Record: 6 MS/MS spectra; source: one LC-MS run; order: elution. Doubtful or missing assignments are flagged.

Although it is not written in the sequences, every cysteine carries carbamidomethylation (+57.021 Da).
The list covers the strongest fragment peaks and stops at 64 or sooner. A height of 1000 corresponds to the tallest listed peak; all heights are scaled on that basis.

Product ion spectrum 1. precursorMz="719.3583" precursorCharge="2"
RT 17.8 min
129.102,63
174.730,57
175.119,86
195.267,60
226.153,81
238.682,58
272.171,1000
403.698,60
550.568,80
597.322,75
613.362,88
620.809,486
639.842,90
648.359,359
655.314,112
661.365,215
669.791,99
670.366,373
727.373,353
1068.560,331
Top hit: KPTSAKPSSTT(+79.97)PR
Estimated probability: 65%
Other contenders: KPTSAKPS(+79.97)STTPR (10%); KPTSAKPSS(+79.97)TTPR (5%); something else (20%)
Source protein: Microtubule-associated protein 4 (MAP4, P27816)
What each peak is for the first candidate: 175.119 y1, 226.153 b2, 272.171 y2, 613.362 b6, 655.314 y12(2+), 670.366 precursor-H3PO4(2+), 727.373 y7-H3PO4, 1068.560 b11-H3PO4

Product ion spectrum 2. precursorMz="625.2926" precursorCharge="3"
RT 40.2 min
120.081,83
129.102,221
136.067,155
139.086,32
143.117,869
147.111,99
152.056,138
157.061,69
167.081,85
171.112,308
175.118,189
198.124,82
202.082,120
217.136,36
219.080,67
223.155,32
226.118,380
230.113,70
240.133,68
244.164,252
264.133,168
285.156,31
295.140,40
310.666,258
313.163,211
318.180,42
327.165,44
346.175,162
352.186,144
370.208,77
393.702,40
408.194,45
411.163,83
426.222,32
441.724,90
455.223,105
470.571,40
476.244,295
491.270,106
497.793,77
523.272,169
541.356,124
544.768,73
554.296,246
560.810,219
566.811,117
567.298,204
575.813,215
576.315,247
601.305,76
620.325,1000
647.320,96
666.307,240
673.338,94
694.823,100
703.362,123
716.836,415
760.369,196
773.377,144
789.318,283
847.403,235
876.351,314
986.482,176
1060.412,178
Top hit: LSMPQSAAVSTT(+79.97)PPHNR
Estimated probability: 60%
Other contenders: LS(+79.97)MPQSAAVSTTPPHNR (15%); LSMPQS(+79.97)AAVSTTPPHNR (5%); LSMPQSAAVS(+79.97)TTPPHNR (5%)
Source protein: Ral GTPase-activating protein subunit beta (RALGAPB, Q86X10)
What each peak is for the first candidate: 175.118 y1, 310.666 y5(2+), 352.186 y6-H3PO4(2+), 426.222 y3, 523.272 y4, 620.325 y5, 703.362 y6-H3PO4

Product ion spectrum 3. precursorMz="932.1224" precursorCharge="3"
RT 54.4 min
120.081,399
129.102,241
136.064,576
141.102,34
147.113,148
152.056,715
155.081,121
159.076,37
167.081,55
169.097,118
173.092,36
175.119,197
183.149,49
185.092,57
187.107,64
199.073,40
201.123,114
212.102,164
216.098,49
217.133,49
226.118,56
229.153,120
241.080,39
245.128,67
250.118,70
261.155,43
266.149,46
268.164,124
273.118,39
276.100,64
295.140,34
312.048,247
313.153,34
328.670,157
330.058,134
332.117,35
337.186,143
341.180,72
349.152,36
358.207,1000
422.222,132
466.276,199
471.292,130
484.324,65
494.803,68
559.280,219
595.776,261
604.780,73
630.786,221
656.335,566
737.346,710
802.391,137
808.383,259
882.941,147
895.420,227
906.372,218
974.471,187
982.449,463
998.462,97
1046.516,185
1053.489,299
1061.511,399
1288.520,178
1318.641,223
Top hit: EVSSRPST(+79.97)PGLSVVSGISATSEDIPNK
Estimated probability: 40%
Other contenders: EVSSRPS(+79.97)TPGLSVVSGISATSEDIPNK (35%); EVSSRPSTPGLS(+79.97)VVSGISATSEDIPNK (5%); something else (20%)
Source protein: GTPase-activating protein and VPS9 domain-containing protein 1 (GAPVD1, Q14C86)
What each peak is for the first candidate: 129.102 y1-H2O, 147.113 y1, 201.123 a2, 261.155 y2, 268.164 int PGL, 328.670 b6(2+), 341.180 y3-NH3, 358.207 y3, 471.292 y4, 559.280 b5, 630.786 b12-H2O(2+), 656.335 b6, 802.391 y7, 906.372 b8-H2O, 974.471 y9, 1061.511 y10, 1318.641 y13

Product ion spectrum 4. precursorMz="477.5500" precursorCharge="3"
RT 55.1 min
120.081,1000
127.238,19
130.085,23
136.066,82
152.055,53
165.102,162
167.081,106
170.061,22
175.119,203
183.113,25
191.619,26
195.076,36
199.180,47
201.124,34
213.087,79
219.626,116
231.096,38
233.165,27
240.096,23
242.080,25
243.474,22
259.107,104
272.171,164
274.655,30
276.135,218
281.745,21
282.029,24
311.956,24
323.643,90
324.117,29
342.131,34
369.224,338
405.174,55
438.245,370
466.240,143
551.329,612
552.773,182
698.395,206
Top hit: FQETEFLS(+79.97)PPR
Estimated probability: 90%
Other contenders: nothing close
Share of listed intensity explained: 73%
Bonds covered: 5 of 10
Source protein: Lamina-associated polypeptide 2, isoform alpha (TMPO, P42166)
What each peak is: 120.081 immonium F, 175.119 y1, 213.087 int ET-H2O, 219.626 y4-H3PO4(2+), 231.096 int ET, 259.107 b2-NH3, 272.171 y2, 276.135 b2, 369.224 y3, 405.174 b3, 438.245 y4-H3PO4, 551.329 y5-H3PO4, 698.395 y6-H3PO4

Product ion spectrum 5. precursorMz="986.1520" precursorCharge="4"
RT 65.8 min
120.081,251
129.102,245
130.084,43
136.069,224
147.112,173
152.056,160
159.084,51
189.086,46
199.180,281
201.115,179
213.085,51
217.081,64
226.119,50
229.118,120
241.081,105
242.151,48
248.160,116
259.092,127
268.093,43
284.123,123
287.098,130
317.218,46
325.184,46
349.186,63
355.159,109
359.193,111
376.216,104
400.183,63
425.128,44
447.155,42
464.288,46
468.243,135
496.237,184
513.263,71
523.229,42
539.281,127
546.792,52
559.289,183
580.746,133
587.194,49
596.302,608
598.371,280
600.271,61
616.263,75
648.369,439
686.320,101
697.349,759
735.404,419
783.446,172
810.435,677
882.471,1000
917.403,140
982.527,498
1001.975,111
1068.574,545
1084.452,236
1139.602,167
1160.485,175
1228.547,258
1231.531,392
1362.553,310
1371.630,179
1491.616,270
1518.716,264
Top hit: KGELMENDQDAMEYS(+79.97)S(+79.97)EEEEVDLQTALTGYQTK
Estimated probability: 35%
Other contenders: KGELMENDQDAMEY(+79.97)S(+79.97)SEEEEVDLQTALTGYQTK (25%); KGELMENDQDAMEY(+79.97)SS(+79.97)EEEEVDLQTALTGYQTK (25%); something else (15%)
Source protein: Probable ATP-dependent RNA helicase DDX46 (DDX46, Q7L014)
What each peak is for the first candidate: 129.102 y1-H2O, 130.084 y1-NH3, 147.112 y1, 229.118 int EV, 241.081 int EE-H2O, 242.151 int LQ, 248.160 y2, 259.092 int EE, 359.193 y3-NH3, 376.216 y3, 447.155 int DAME, 523.229 b9(2+), 539.281 y4, 546.792 y10-H2O(2+), 559.289 b5, 580.746 b10(2+), 596.302 y5, 616.263 b11(2+), 697.349 y6, 810.435 y7, 917.403 b8, 982.527 y9, 1160.485 b10, 1231.531 b11, 1362.553 b12, 1491.616 b13

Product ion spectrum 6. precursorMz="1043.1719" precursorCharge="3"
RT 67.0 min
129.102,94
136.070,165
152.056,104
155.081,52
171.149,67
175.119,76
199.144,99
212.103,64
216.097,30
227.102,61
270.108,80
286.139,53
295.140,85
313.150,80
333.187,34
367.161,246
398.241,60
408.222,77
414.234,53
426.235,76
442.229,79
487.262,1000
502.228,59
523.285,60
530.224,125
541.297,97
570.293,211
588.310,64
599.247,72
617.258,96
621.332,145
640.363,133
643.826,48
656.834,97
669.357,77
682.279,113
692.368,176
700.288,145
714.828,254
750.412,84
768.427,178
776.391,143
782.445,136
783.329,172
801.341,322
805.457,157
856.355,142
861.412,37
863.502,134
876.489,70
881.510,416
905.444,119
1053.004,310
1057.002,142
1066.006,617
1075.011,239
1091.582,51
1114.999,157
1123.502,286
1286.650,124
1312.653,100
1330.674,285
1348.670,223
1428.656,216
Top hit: VVLGDGVQLPPGDYSTTPGGTLFS(+79.97)TTPGGTR
Estimated probability: 55%
Other contenders: VVLGDGVQLPPGDYSTTPGGT(+79.97)LFSTTPGGTR (15%); VVLGDGVQLPPGDYSTTPGGTLFSTT(+79.97)PGGTR (10%); VVLGDGVQLPPGDYSTTPGGTLFST(+79.97)TPGGTR (10%)
Source protein: Eukaryotic translation initiation factor 4E-binding protein 1 (EIF4EBP1, Q13541)
What each peak is for the first candidate: 155.081 int PG, 171.149 a2, 175.119 y1, 199.144 b2, 212.103 int PGG, 216.097 int GGT, 270.108 int PGD, 286.139 int LGD, 313.150 int TPGG, 333.187 y3, 367.161 int PPGD, 398.241 int GVQL, 426.235 int PGGTL, 487.262 y5, 523.285 b6-H2O, 530.224 int PPGDY, 541.297 b6, 570.293 y6-H2O, 588.310 y6, 617.258 int PPGDYS, 640.363 b7, 714.828 y14(2+), 750.412 b8-H2O, 768.427 b8, 856.355 y8, 863.502 b9-H2O, 881.510 b9, 905.444 y9-H3PO4, 1075.011 y22-H3PO4(2+), 1114.999 y22-H2O(2+), 1330.674 y14-H3PO4, 1428.656 y14

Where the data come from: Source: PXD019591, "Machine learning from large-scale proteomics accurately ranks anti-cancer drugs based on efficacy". organism=Homo sapiens. Recorded for this sample: material: cancer cell line. Digestion of the proteins employed trypsin. The measurements were made on Q Exactive Plus.